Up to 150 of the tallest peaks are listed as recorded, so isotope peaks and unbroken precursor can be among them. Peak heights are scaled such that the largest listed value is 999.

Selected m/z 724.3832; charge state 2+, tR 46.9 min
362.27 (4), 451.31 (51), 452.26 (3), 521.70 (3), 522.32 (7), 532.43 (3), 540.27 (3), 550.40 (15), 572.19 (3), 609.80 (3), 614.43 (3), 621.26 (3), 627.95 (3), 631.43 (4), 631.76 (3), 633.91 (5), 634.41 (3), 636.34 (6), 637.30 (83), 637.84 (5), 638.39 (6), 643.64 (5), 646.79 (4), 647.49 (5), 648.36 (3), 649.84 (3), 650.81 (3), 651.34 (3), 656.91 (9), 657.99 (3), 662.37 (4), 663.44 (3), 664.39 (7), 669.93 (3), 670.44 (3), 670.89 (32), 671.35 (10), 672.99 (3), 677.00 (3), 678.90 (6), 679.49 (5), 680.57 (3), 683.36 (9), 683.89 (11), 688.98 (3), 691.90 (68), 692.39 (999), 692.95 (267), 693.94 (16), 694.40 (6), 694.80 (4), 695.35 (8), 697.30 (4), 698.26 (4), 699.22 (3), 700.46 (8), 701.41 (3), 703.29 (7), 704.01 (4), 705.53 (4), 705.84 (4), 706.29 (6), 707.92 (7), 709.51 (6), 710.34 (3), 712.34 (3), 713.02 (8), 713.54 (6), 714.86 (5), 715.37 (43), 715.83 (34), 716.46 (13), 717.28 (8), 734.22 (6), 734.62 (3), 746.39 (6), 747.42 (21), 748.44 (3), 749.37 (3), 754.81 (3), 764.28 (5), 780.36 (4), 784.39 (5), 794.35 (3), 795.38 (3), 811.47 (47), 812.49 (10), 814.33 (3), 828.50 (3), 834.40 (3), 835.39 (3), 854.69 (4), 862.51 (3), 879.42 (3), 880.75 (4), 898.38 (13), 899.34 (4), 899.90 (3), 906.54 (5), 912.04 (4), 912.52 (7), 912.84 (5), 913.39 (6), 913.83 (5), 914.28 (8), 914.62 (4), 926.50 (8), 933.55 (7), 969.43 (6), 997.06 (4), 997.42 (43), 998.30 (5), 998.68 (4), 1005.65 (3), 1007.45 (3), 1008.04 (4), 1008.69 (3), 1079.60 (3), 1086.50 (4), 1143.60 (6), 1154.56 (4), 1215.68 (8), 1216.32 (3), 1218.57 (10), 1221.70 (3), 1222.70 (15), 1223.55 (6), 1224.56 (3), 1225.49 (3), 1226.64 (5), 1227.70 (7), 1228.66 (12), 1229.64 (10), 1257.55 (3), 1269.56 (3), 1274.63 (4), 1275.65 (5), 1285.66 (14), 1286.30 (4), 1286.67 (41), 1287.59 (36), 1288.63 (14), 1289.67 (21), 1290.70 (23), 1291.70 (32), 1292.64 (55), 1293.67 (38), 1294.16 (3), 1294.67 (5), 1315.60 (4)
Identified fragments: y1 +K[+304.2071] (451.31); y4 +M[+15.9949]NV (811.47); b3 +[+304.2071]-GC[+57.0215]D (637.30); b6 +M[+15.9949]NV (997.42); precursor-H2O++ (715.37); y1 13C (452.26); y4 13C (812.49); b6 13C (998.30)
Call: [+304.2071]-GC[+57.0215]DM[+15.9949]NVK[+304.2071]
Reliability: highly likely
Modifications: a TMTpro tag on the N-terminus, carbamidomethylation on C2, oxidation on M4 and a TMTpro tag on K7; Explained intensity: 11%; Backbone bonds with an ion: 2 of 6; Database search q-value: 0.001; Precursor neutral mass: 1446.752 Da

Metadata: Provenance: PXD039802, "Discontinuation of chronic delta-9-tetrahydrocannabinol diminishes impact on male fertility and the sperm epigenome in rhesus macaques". organism=Macaca mulatta. Recorded for this sample: run type: fraction series; material: seminal fluid; mixed conditions: pre-THC, moderate THC, heavy THC and post-discontinuation samples plus pooled reference. Protease: trypsin. The spectra were recorded on Orbitrap Fusion. Fragment masses are of low resolution, good to about 0.5 m/z.